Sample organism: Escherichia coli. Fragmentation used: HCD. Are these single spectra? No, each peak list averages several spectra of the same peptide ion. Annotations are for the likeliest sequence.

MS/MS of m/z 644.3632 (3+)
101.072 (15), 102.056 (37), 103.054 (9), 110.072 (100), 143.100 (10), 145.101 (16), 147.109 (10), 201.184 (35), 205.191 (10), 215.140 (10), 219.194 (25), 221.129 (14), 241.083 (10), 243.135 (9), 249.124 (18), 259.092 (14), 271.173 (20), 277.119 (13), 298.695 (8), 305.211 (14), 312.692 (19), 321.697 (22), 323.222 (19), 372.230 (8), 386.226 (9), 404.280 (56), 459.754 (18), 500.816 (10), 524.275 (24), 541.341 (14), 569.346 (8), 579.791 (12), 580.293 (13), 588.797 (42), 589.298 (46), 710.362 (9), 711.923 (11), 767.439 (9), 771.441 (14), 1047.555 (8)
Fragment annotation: 771.441 [y(7)], 386.226 [y(7)++], 1047.555 [b(8)], 102.056 [imm. E], 305.211 [tag ion]
Ranked matches:
* [iTRAQ8plex]-LIAGESDGLPGITIDR (toss-up)